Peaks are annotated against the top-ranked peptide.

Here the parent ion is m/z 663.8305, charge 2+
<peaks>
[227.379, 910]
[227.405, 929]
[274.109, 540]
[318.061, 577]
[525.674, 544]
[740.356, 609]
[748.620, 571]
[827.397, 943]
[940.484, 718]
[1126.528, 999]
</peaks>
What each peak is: y6 = 740.356, y7 = 827.397, y8 = 940.484, y10 = 1126.528
Match: LSGELSSYLDSR
Confidence: 90%
Modified residues: none | Elemental formula: C56H91N15O22 | Precursor mass error: +0.1 ppm | Bonds covered: 4 of 11 | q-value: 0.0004 | Residues the ladder does not order: L1-S2, G3-E4, S7-R12

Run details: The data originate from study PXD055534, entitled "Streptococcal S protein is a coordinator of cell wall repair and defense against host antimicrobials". Taxon: Streptococcus pneumoniae D39. Sample conditions: strain: D39; material: cell lysate; medium: C+Y medium; time: exponential phase (OD600 0.2); extract: GFP-Trap pull-down. Proteins were cut into peptides with trypsin. Spectrometer: Orbitrap Exploris 480.